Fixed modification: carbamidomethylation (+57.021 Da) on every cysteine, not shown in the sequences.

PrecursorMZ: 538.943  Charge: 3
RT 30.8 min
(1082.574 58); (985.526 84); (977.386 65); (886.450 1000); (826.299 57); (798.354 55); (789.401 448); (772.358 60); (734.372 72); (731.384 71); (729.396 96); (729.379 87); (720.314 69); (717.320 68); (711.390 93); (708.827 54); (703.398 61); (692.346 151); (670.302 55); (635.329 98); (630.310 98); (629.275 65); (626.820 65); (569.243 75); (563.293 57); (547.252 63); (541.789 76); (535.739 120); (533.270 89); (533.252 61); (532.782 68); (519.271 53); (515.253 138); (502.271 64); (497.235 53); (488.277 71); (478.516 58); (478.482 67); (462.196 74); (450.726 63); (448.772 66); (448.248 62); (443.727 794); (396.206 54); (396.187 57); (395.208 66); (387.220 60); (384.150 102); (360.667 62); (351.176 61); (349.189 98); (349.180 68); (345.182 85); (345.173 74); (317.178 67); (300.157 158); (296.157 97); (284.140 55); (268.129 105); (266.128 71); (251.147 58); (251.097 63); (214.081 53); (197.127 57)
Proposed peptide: SSGLSTPVPPSAGHLAH, probability 90%
Modified residues: none | Chemical formula: C70H111N21O23 | Intensity explained: 52% | Backbone bonds with an ion: 6 of 16 | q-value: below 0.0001 | Protein: KN motif and ankyrin repeat domain-containing protein 2 (KANK2, Q63ZY3) | Residues: 171-187 | Organism: Homo sapiens | Precursor neutral mass: 1613.807 Da | Specificity: one end was not made by the enzyme
Peak annotations:
197.127 int. PV
214.081 b3-H2O
345.173 b4
395.208 y8++
443.727 y9++
515.253 b6-H2O
532.782 y11-H2O++
533.252 b6
533.270 precursor-NH3+++
541.789 y11++
563.293 int. PSAGHL
626.820 y13-H2O++
630.310 b7
692.346 y7
729.379 b8
789.401 y8
886.450 y9
985.526 y10
1082.574 y11

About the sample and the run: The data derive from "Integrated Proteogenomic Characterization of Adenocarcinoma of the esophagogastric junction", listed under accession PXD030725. Organism(s): Homo sapiens. Sample details: material: esophagogastric junction tissue. The protease here was trypsin. The mass spectrometer used for acquisition was autoflex.